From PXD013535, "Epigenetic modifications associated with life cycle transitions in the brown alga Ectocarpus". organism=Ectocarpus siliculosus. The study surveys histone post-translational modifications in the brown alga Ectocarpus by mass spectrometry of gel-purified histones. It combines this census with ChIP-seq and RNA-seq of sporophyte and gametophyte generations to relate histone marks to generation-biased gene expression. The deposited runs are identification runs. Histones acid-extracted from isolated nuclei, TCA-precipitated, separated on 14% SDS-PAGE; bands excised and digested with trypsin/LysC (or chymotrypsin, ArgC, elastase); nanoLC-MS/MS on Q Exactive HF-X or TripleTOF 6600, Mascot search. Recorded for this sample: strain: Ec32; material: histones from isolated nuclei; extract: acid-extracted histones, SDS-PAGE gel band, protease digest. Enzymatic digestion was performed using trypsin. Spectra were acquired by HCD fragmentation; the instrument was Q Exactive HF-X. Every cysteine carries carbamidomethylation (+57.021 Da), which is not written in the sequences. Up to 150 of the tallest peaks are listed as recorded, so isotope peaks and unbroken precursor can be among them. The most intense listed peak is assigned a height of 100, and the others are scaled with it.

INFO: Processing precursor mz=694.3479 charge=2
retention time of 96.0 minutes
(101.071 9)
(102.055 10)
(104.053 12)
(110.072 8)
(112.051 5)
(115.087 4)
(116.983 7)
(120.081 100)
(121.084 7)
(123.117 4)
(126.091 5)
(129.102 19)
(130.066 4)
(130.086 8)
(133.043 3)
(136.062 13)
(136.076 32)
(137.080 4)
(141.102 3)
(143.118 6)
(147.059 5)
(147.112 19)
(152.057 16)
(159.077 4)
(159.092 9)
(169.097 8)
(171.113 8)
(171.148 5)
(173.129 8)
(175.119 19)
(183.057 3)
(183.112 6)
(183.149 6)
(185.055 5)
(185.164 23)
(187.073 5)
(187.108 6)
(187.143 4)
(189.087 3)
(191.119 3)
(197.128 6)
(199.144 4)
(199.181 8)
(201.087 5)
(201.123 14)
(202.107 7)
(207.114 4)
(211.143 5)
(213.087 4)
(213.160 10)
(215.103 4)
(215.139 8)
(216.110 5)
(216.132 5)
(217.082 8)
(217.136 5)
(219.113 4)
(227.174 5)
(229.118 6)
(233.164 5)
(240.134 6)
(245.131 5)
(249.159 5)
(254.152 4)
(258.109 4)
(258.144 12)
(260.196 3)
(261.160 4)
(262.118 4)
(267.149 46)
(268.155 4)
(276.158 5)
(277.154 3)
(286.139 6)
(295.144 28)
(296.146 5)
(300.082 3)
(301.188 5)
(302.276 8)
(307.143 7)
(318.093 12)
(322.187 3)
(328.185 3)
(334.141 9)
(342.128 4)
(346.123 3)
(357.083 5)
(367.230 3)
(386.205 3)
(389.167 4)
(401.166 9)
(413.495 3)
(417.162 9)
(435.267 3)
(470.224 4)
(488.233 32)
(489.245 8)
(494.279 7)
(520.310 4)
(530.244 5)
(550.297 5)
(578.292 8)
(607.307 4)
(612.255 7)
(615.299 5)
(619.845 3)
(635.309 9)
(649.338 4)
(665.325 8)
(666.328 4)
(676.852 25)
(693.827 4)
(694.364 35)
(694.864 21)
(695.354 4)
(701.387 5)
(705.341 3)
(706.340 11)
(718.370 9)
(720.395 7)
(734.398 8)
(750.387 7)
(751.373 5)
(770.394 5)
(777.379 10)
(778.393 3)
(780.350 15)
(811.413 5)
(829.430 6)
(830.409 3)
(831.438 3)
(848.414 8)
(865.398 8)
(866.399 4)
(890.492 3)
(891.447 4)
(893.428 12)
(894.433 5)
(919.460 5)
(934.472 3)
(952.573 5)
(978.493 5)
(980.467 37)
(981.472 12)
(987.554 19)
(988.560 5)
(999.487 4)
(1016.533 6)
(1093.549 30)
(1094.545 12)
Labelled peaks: 175.119: y1 +R | 322.187: y2 +F | 435.267: y3 +I | 550.297: y4 +D | 665.325: y5 +D | 780.350: y6 +D | 893.428: y7 +L | 980.467: y8 +S | 1093.549: y9 +L | 295.144: b2 +FF | 267.149: a2 | 120.081: imm. F | 121.084: imm. F+i | 268.155: a2+i | 296.146: b2+i | 666.328: y5+i | 894.433: y7+i | 981.472: y8+i | 1094.545: y9+i
Suggested sequence: FFLSLDDDIFR 99%
Modified residues: none
Monoisotopic mass: 1386.6820 Da
Mass error: -0.5 ppm
Share of listed intensity explained: 28%
Backbone bonds with an ion: 9 of 10
Source protein: Protein translocase subunit SecA (SecA, D8LR85)
Protein positions: 674-684
Protein's organism: Ectocarpus siliculosus
Precursor neutral mass: 1386.681 Da
Residues the ladder does not order: none